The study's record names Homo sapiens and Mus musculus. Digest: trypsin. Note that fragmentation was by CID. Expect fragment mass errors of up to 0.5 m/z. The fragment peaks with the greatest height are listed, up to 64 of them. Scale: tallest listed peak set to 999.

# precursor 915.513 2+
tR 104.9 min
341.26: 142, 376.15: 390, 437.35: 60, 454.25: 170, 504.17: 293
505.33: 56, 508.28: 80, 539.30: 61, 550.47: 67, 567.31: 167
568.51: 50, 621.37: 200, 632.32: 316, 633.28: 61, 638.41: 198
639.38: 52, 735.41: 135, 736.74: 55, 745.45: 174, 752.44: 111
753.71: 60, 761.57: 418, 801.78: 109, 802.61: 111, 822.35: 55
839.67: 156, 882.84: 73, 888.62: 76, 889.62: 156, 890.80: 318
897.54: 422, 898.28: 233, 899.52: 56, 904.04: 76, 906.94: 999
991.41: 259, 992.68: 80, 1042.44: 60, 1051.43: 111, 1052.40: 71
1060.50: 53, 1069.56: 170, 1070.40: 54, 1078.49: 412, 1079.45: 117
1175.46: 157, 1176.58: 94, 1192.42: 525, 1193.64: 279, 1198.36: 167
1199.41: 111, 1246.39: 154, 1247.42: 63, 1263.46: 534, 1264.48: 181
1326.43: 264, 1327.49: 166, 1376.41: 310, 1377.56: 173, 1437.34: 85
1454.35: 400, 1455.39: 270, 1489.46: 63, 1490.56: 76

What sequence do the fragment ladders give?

The precursor has m/z 915.513 and charge 2+, which gives a neutral mass of 1829.011 Da.

y ladder from the C-terminus, baseline water + proton = 19.018:
y1 376.15: +357.13 = K(+229.16)
y2 504.17: +128.02 = Q
y3 632.32: +128.15 = Q
y4 761.57: +129.25 = E
y6 991.41: +229.84 = a mass that would fit D + D, or E + T, or M + V
y7 1078.49: +87.08 = S
y8 1192.42: +113.93 = N
y9 1263.46: +71.04 = A
y10 1376.41: +112.95 = L/I
The gap from the last y ion to the whole peptide (MH+) is 453.61, which corresponds to an unresolved gap

Beginning at a proton (1.007), read the b ions from the N-terminus:
b? 341.26: +340.25 = an unresolved gap
b? 454.25: +112.99 = L/I
b? 567.31: +113.06 = L/I
b? 638.41: +71.10 = A
b? 752.44: +114.03 = N
b? 1069.56: +317.12 = a mass that would fit M + W
b? 1198.36: +128.80 = E
b? 1326.43: +128.07 = Q
b? 1454.35: +127.92 = Q
What is left from the last b ion to MH+ less water: 357.66 = K(+229.16)

Putting the steps together: [gap 340.25]LLANS[gap 229.84]EQQK[TMT6plex]. This is not a full sequence. L is written for L/I.

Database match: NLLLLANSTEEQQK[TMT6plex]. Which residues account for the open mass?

340.25: NLL, 340.211 by calculation
229.84: TE, 230.090 by calculation
Its calculated mass is 1829.010 Da, and the precursor gives 1829.011.

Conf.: near certain
Annotated peaks: 341.26 = b3, 376.15 = y1, 437.35 = b4-NH3, 454.25 = b4, 504.17 = y2, 505.33 = y2 M+1, 539.30 = a5, 550.47 = b5-NH3, 567.31 = b5, 568.51 = b5 M+1, 621.37 = b6-NH3, 632.32 = y3, 633.28 = y3 M+1, 638.41 = b6, 639.38 = b6 M+1, 735.41 = b7-NH3, 745.45 = y11^2, 752.44 = b7, 761.57 = y4, 801.78 = y12^2, 822.35 = b8-NH3, 991.41 = y6, 1051.43 = b10-H2O, 1060.50 = y7-H2O, 1069.56 = b10, 1070.40 = b10 M+1, 1078.49 = y7, 1079.45 = y7 M+1, 1175.46 = y8-NH3, 1176.58 = y8-NH3 M+1, 1192.42 = y8, 1198.36 = b11, 1199.41 = b11 M+1, 1263.46 = y9, 1264.48 = y9 M+1, 1326.43 = b12, 1327.49 = b12 M+1, 1376.41 = y10, 1377.56 = y10 M+1, 1454.35 = b13, 1455.39 = b13 M+1